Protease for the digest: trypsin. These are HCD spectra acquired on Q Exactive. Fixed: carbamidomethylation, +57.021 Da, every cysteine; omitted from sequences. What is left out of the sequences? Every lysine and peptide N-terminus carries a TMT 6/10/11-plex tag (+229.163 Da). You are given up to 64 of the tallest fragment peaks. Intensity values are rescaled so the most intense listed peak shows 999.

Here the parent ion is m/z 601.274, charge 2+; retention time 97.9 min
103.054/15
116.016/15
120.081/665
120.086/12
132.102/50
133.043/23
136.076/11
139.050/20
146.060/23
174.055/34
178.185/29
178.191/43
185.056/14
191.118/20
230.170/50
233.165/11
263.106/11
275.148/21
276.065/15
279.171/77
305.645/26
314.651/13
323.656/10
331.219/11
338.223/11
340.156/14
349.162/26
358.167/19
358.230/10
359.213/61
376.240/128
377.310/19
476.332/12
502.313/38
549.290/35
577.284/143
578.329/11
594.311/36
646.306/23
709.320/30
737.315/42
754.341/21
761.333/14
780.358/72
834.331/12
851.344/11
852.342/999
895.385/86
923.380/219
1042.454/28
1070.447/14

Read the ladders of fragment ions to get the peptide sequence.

From precursor m/z 601.274 and charge 2+, the neutral mass comes to 1200.533 Da.

b series, read from the N-terminus, starting from a proton (1.007):
b1 359.213: +358.206 = E with the terminal +229.16
b? 577.284: +218.071 = tentatively A + M(+15.99), or M + S, order unknown
b? 737.315: +160.031 = C(+57.02)
b? 852.342: +115.027 = D
b? 923.380: +71.038 = A
b? 1070.447: +147.067 = F
Interval from the last b ion to the full peptide (MH+ less H2O): 113.08 = L/I

So far the sequence reads E{218.071}CDAFL, with masses in place of the unread parts. L stands for leucine or isoleucine, which have the same mass.

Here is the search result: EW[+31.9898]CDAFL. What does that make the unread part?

W[+31.9898] weighs 218.069, for the gap of 218.071.
The peptide's calculated mass is 1200.532 Da.

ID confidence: 0.90
Identified fragments: 120.08 (Imm-F), 132.10 (y1), 133.04 (Imm-C(cam)), 230.17 (whole tag), 276.07 (int(CD)), 279.17 (y2), 331.22 (a1), 359.21 (b1), 549.29 (a2), 577.28 (b2), 709.32 (a3), 737.32 (b3), 834.33 (b4-H2O), 852.34 (b4), 895.39 (a5), 923.38 (b5), 1042.45 (a6), 1070.45 (b6)